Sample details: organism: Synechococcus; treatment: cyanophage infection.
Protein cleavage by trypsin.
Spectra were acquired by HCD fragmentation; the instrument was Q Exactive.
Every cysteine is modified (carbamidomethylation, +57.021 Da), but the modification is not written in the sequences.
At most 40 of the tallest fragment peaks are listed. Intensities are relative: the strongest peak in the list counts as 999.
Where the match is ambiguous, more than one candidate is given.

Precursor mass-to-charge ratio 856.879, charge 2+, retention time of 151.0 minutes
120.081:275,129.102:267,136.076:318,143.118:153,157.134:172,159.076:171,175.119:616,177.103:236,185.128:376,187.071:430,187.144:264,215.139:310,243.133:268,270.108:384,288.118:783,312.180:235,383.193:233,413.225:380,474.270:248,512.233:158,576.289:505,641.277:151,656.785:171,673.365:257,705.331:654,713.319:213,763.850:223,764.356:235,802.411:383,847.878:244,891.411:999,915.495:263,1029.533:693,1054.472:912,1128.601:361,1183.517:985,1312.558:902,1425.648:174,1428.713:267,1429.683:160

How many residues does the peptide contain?
A total of 13 residues.

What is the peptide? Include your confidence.
GETLEEYWEYTHR
Match confidence: 99%

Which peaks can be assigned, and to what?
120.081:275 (n/a),129.102:267 (n/a),136.076:318 (Y immonium),143.118:153 (n/a),157.134:172 (n/a),159.076:171 (a2),175.119:616 (y1),177.103:236 (n/a),185.128:376 (n/a),187.071:430 (b2),187.144:264 (internal-TL-CO),215.139:310 (internal-TL),243.133:268 (internal-LE),270.108:384 (b3-H2O),288.118:783 (b3),312.180:235 (y2),383.193:233 (b4-H2O),413.225:380 (y3),474.270:248 (n/a),512.233:158 (b5-H2O),576.289:505 (y4),641.277:151 (b6-H2O),656.785:171 (y9++),673.365:257 (n/a),705.331:654 (y5),713.319:213 (y10++),763.850:223 (y11++),764.356:235 (y11++ iso1),802.411:383 (n/a),847.878:244 (precursor-H2O++),891.411:999 (y6),915.495:263 (n/a),1029.533:693 (n/a),1054.472:912 (y7),1128.601:361 (n/a),1183.517:985 (y8),1312.558:902 (y9),1425.648:174 (y10),1428.713:267 (n/a),1429.683:160 (n/a)